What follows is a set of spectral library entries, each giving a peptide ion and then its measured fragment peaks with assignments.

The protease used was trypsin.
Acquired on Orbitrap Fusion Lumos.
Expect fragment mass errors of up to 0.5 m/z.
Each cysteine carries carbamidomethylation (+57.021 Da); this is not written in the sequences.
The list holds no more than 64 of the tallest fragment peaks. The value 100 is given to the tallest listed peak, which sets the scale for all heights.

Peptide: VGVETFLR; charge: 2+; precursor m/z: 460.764
157.1 = 4.6%
175.2 = 3.0% = y1
201.2 = 10.7%
202.2 = 1.5%
211.2 = 2.3%
229.2 = 5.0%
244.2 = 5.9%
245.2 = 1.3%
256.2 = 2.6% = b3
286.3 = 1.2%
288.3 = 1.7%
300.2 = 1.4%
357.3 = 1.4%
359.2 = 1.1%
371.3 = 1.1%
373.8 = 2.8%
382.9 = 1.7%
385.3 = 1.2%
391.3 = 1.7%
402.5 = 1.3%
418.3 = 1.0%
435.3 = 6.1% = y3
442.3 = 1.8%
443.3 = 2.5%
451.7 = 1.6%
463.3 = 1.7%
516.3 = 1.0%
518.4 = 1.3%
536.4 = 33.2% = y4
561.4 = 1.9%
562.4 = 3.8%
621.5 = 1.0%
647.4 = 8.2% = y5-H2O
665.5 = 62.3% = y5
673.4 = 1.6%
690.4 = 2.7%
691.4 = 9.6%
741.4 = 1.1%
746.5 = 1.2%
764.5 = 23.1% = y6
803.5 = 5.9% = y7-H2O
821.5 = 100.0% = y7
Certainty: 0.99

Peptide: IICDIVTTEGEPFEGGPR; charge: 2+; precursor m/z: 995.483
185.1 = 1.1%
199.2 = 5.3% = a2
227.2 = 5.0% = b2
272.3 = 1.5%
274.2 = 1.2%
276.1 = 9.0%
326.3 = 1.7%
328.2 = 1.6%
329.2 = 1.1%
342.2 = 2.3%
361.2 = 5.0%
369.2 = 1.5%
374.2 = 1.1%
386.3 = 10.0% = y4
387.3 = 3.0%
389.1 = 25.5%
411.3 = 2.7%
439.3 = 1.1%
441.3 = 1.7%
455.3 = 1.5%
457.4 = 1.6%
460.3 = 1.8%
472.2 = 1.2%
474.3 = 2.5% = a4
488.2 = 7.8%
502.2 = 31.9% = b4
515.3 = 1.8%
555.4 = 1.8%
556.3 = 1.2%
570.4 = 2.3%
573.5 = 1.7%
583.3 = 1.6%
585.2 = 1.4%
587.4 = 5.2% = a5
601.3 = 8.7%
615.3 = 6.4% = b5
668.5 = 1.5%
684.4 = 1.8%
686.5 = 1.6%
699.3 = 2.3%
714.4 = 3.2% = b6
742.5 = 2.9% = y7-NH3
759.4 = 44.0% = y7
815.6 = 1.3%
888.5 = 8.7% = y8 or a8
927.5 = 1.5% = y9-H2O
945.5 = 41.7% = y9
1056.5 = 3.0% = y10-H2O
1074.5 = 29.7% = y10
1131.5 = 1.4%
1157.7 = 2.8% = y11-H2O
1175.5 = 42.7% = y11
1232.7 = 4.9%
1240.6 = 4.4%
1258.6 = 4.9% = y12-H2O
1276.6 = 100.0% = y12
1331.8 = 2.1%
1339.7 = 1.6%
1357.7 = 3.3% = y13-H2O
1375.7 = 76.9% = y13
1488.8 = 13.6% = y14
1603.8 = 15.5% = y15
1745.8 = 1.8% = y16-H2O
1763.8 = 15.6% = y16
Certainty: 0.99

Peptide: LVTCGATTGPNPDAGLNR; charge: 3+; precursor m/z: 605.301
185.2 = 9.8% = a2
213.2 = 10.8% = b2
228.3 = 6.0%
371.9 = 30.7% = y7++
459.4 = 14.5% = y4
473.3 = 5.7%
477.4 = 8.0% = y9++
481.3 = 6.6%
484.4 = 11.3%
505.6 = 7.6%
512.6 = 6.2%
530.4 = 32.8% = y5
538.3 = 6.9%
548.1 = 5.5%
552.5 = 7.0%
556.3 = 7.1% = y11++
559.4 = 32.5%
564.4 = 18.0%
565.9 = 6.8%
573.1 = 6.4%
574.5 = 8.0%
578.7 = 7.5%
584.4 = 7.7% = b6-H2O
587.3 = 7.2%
590.4 = 6.3%
591.1 = 7.5%
596.5 = 10.8%
598.7 = 11.6%
599.8 = 22.6%
626.5 = 6.1%
631.3 = 5.5%
645.4 = 22.2% = y6
650.4 = 7.8%
654.4 = 6.8%
677.4 = 16.8%
685.4 = 7.7% = b7-H2O
720.4 = 9.1%
724.4 = 8.3% = y7-H2O
742.5 = 100.0% = y7
749.5 = 11.0%
768.5 = 5.8%
771.6 = 9.0%
777.6 = 11.5%
780.0 = 29.3%
783.6 = 6.2%
786.4 = 6.6% = b8-H2O
796.6 = 7.8%
799.3 = 6.0%
811.5 = 6.9% = b17-H2O++
820.7 = 6.5%
821.6 = 13.0%
825.4 = 9.4%
829.7 = 22.9%
838.5 = 5.9% = y8-H2O
842.6 = 6.4%
843.5 = 15.1% = b9-H2O
856.5 = 13.8% = y8
861.5 = 11.3% = b9
867.4 = 14.7%
953.5 = 11.4% = y9
967.6 = 13.6%
1009.6 = 6.5%
1010.6 = 16.3% = y10
1111.6 = 6.3% = y11
Certainty: 0.99

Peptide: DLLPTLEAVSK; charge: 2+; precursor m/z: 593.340
199.5 = 1.3%
201.5 = 12.0%
228.8 = 1.4%
229.4 = 20.5% = b2
234.4 = 1.3%
297.4 = 1.1%
333.5 = 1.0%
342.4 = 3.7% = b3
404.4 = 2.9% = y4
413.5 = 1.8%
423.1 = 36.9% = y8++
433.8 = 1.0%
441.4 = 2.2%
470.6 = 1.2%
479.4 = 4.9% = y9++
480.2 = 2.5%
487.9 = 5.7%
494.3 = 1.2%
495.1 = 2.3%
512.4 = 6.5% = a5
515.6 = 1.2%
533.4 = 3.0% = y5
575.4 = 1.4%
579.3 = 1.1%
583.5 = 2.3%
587.4 = 1.1%
611.5 = 7.1%
646.5 = 7.0% = y6
653.7 = 1.2%
680.5 = 1.2%
682.6 = 1.7%
698.5 = 2.6%
716.5 = 1.1%
724.5 = 1.0%
729.5 = 1.3%
730.8 = 1.0%
747.5 = 10.2% = y7
757.5 = 2.5%
798.5 = 1.5%
826.6 = 4.3% = y8-H2O
832.7 = 2.3%
844.6 = 100.0% = y8
866.5 = 2.2%
911.6 = 1.1%
957.6 = 9.8% = y9
959.6 = 1.2%
988.6 = 2.4%
Certainty: 0.99

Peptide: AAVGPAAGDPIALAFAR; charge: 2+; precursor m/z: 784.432
226.3 = 6.8%
297.3 = 7.0%
368.3 = 5.9% = a5
396.3 = 4.8% = b5
412.3 = 9.4%
439.3 = 7.1% = a6
464.3 = 7.1% = y4
467.3 = 5.4% = b6
469.4 = 9.1%
489.3 = 6.8%
510.4 = 5.0% = a7
538.3 = 5.2% = b7
541.4 = 5.1%
577.4 = 5.5%
602.5 = 5.4%
635.7 = 22.9% = y13++
648.5 = 7.8% = y6
655.5 = 5.0%
664.1 = 11.0% = y14++
700.6 = 5.1%
715.5 = 5.2%
741.5 = 5.7%
756.5 = 4.9%
762.9 = 21.4%
766.5 = 8.6%
772.5 = 14.4%
775.5 = 7.5% = p-H2O++
810.5 = 5.2%
817.7 = 6.7%
828.5 = 4.8%
841.7 = 6.1% = y8-NH3
846.5 = 5.9%
858.6 = 100.0% = y8
859.5 = 9.1% = y8 isotope
868.5 = 5.1%
882.7 = 10.4%
885.6 = 9.6%
896.7 = 6.6%
900.8 = 7.4%
911.6 = 4.7%
921.5 = 5.9%
925.5 = 5.1%
939.8 = 17.9%
943.6 = 6.6%
953.6 = 4.8%
956.6 = 6.6% = y9-NH3
961.7 = 4.9%
973.6 = 18.0% = y9
984.7 = 6.6%
989.8 = 9.1%
1003.6 = 4.8%
1013.7 = 5.7%
1025.6 = 6.2%
1030.6 = 71.4% = y10
1059.8 = 4.7%
1068.9 = 19.8%
1071.7 = 5.1%
1081.7 = 45.6%
1101.7 = 43.5% = y11
1172.7 = 23.3% = y12
1186.7 = 4.7%
1269.7 = 34.2% = y13
1326.8 = 26.2% = y14
1358.8 = 4.7%
Certainty: 0.99

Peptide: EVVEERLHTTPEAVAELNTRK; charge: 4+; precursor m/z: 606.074
157.1 = 4.6%
201.2 = 13.5% = a2
229.2 = 5.5% = b2
298.2 = 4.6%
316.4 = 6.7% = y5++
416.5 = 9.8% = y7++
474.1 = 5.6%
482.9 = 4.9%
496.0 = 5.2%
501.5 = 4.9%
504.7 = 4.5%
513.7 = 5.0%
518.4 = 19.4% = y4
538.6 = 4.8%
549.3 = 6.6%
566.0 = 6.7% = y10++
574.0 = 5.8%
579.4 = 6.2%
588.1 = 10.6%
589.6 = 5.1%
592.9 = 7.4%
597.5 = 56.2%
602.0 = 100.0% = p-H2O++++
614.6 = 36.7% = y11++
631.5 = 22.1% = y5
632.6 = 9.0% = y5 isotope
655.8 = 5.4%
656.4 = 7.6%
665.2 = 11.2% = y12++
682.2 = 8.1%
693.0 = 10.4%
699.0 = 26.0% = y18+++
702.2 = 17.2% = b12-H2O++
711.1 = 13.5% = b12++
715.2 = 6.8%
720.0 = 6.7%
726.2 = 14.3%
728.7 = 8.4%
731.8 = 26.5%
732.5 = 62.8%
737.6 = 39.0% = b13-H2O++
746.7 = 30.7% = b13++
760.5 = 24.6% = y6
764.8 = 8.4%
767.5 = 4.8%
773.2 = 4.5%
782.6 = 4.8%
787.2 = 19.4% = b14-H2O++
796.1 = 16.5% = b14++
813.6 = 5.4% = y7-H2O
815.6 = 6.6%
822.7 = 13.5% = b15-H2O++
824.4 = 19.9%
831.6 = 41.3% = y7
887.2 = 12.2% = b16-H2O++
896.2 = 9.1% = b16++
925.5 = 16.5%
930.6 = 8.4% = y8
966.5 = 7.1%
1001.6 = 6.4% = y9
1026.5 = 25.1%
1176.7 = 6.8% = b10-H2O
1194.7 = 4.6% = b10
1227.7 = 9.7% = y11
Certainty: 0.99